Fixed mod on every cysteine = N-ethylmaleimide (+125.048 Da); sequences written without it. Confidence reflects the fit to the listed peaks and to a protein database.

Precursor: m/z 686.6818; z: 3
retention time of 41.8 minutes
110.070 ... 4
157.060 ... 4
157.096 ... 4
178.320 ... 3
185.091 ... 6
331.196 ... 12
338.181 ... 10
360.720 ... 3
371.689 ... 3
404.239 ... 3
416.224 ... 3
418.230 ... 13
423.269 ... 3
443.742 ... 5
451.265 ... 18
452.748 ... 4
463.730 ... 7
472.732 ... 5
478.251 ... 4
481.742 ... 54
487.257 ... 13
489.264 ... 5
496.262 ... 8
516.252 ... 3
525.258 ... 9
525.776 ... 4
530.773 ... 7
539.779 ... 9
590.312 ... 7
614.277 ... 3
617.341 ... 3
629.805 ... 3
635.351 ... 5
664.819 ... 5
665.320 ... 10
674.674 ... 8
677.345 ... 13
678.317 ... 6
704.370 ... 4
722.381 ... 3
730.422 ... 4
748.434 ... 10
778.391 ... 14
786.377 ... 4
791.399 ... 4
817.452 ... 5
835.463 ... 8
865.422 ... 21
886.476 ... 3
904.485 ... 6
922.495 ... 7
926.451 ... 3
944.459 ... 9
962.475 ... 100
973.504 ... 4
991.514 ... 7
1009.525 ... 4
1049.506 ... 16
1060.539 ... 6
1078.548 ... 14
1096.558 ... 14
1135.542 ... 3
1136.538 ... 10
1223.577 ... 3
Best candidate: LSHLPSLSSSSPSTSTASPSK (prob. 0.99)
Modified residues: none | Calculated mass: 2057.0277 Da | Error: -2.0 ppm | Backbone bonds with an ion: 15 of 20 | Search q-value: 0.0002 | Source protein: NUDE domain-containing protein (AAT19DRAFT_14462, A0A2T0ABR4) | Location: 276-296 | Taxon: Rhodotorula toruloides | Measured neutral mass: 2057.024 Da | Order not shown by the fragments: L1-H3, P5-S6, P19-K21
Fragment matches: 110.070 immonium H; 157.096 y3-H2O 2+; 185.091 internal PS; 331.196 y3; 338.181 b3; 418.230 y4; 423.269 a4; 451.265 b4; 452.748 b9-H2O 2+; 472.732 y10-H2O 2+; 481.742 y10 2+; 489.264 y5; 496.262 b10-H2O 2+; 516.252 y11-H2O 2+; 525.258 y11 2+; 539.779 b11-H2O 2+; 590.312 y6; 617.341 b6-H2O; 635.351 b6; 677.345 y7; 730.422 b7-H2O; 748.434 b7; 778.391 y8; 817.452 b8-H2O; 835.463 b8; 865.422 y9; 904.485 b9-H2O; 922.495 b9; 944.459 y10-H2O; 962.475 y10; 991.514 b10-H2O; 1009.525 b10; 1049.506 y11; 1078.548 b11-H2O; 1096.558 b11; 1136.538 y12; 1223.577 y13

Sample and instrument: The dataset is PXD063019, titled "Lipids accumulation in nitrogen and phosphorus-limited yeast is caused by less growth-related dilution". The study's record names Yarrowia lipolytica and Rhodotorula toruloides. Recorded for this sample: strain: IFO0880; material: cells; method: label-free data-dependent acquisition, Orbitrap Fusion Lumos. Proteins were cut into peptides with trypsin. Precursors were fragmented using HCD.